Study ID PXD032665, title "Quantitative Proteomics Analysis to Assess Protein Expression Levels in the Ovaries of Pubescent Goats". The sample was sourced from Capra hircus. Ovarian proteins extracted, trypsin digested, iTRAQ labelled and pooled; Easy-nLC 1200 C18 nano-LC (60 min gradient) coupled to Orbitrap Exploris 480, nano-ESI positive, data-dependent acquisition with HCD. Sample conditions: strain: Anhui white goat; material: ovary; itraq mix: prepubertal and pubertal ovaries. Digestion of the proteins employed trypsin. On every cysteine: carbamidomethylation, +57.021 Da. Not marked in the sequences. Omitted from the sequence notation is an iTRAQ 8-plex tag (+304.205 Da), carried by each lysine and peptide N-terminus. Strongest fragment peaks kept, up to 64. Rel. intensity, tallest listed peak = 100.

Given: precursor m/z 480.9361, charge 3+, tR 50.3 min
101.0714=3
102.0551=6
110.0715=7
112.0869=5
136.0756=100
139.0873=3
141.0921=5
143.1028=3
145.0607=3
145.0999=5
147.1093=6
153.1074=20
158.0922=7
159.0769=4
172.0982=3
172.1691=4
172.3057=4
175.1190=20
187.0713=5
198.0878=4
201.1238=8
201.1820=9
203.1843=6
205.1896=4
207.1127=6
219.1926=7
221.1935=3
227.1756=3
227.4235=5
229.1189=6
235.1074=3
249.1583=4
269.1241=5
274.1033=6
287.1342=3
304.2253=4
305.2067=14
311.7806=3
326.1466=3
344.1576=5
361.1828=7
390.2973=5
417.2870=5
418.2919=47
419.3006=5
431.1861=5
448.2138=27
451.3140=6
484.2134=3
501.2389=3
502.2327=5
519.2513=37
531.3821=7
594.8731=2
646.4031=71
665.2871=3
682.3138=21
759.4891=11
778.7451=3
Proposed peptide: LLDLYASGER
ID confidence: secure
Competing matches: none close
Modified residues: only the fixed ones; Theoretical neutral mass: 1439.7927 Da; Mass error: -4.3 ppm; Explained intensity: 73%; Bond coverage: 8 of 9; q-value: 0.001; Neutral mass: 1439.786 Da; Order not shown by the fragments: G8-E9
Ions assigned: 102.0551: Imm-E, 112.0869: Imm-R-NH3, 136.0756: Imm-Y, 145.0607: int. SG, 158.0922: y1-NH3, 159.0769: int. AS, 175.1190: y1, 187.0713: int. GE, 201.1238: int. LD-CO, 207.1127: int. YA-CO, 229.1189: int. LD, 235.1074: int. YA, 274.1033: int. SGE, 287.1342: y2-NH3, 344.1576: y3-NH3, 361.1828: y3, 390.2973: a1, 418.2919: b1, 431.1861: y4-NH3, 448.2138: y4, 501.2389: y5-H2O, 519.2513: y5, 531.3821: b2, 646.4031: b3, 665.2871: y6-NH3, 682.3138: y6, 759.4891: b4